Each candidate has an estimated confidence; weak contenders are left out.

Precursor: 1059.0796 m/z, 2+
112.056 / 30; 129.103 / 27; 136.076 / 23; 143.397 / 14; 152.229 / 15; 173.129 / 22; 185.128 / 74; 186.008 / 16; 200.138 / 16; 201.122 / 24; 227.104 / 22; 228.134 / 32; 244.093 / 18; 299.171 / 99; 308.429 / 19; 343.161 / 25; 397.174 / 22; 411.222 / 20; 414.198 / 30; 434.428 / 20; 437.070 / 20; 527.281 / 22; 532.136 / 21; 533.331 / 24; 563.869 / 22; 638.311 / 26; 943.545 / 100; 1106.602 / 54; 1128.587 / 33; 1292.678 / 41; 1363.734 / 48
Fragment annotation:
| m/z | ion |
|---|---|
| 129.103 | y1-H2O |
| 136.076 | imm(Y) |
| 173.129 | internal SI-CO |
| 185.128 | b2 |
| 200.138 | internal NL-CO |
| 201.122 | internal SI |
| 227.104 | internal PE |
| 228.134 | internal NL |
| 244.093 | internal DQ |
| 299.171 | b3 |
| 343.161 | internal NLD |
| 411.222 | internal PEIA |
| 414.198 | internal ANLD |
| 527.281 | b5 |
| 533.331 | y5 |
| 638.311 | b6-NH3 |
| 943.545 | y9 |
| 1106.602 | y10 |
| 1363.734 | y13 |
Top candidate: LANLDQVASVYPEIASSIVK (confidence 90%)
Modifications: none
Chemical formula: C95H157N23O31
Error: +1.4 ppm
Cleavages seen: 7 of 19
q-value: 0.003
Source protein: Serine hydroxymethyltransferase (glyA, S6A353)
Precursor neutral mass: 2116.145 Da
Peptide ends: one end was not made by the enzyme
Residues the ladder does not order: L1-A2, L4-D5, Q6-V7, A8-V10, P12-A15, S16-K20

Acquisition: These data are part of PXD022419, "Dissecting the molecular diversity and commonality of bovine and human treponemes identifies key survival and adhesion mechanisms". Enzymatic digestion was performed using trypsin. Instrument for these spectra: Q Exactive.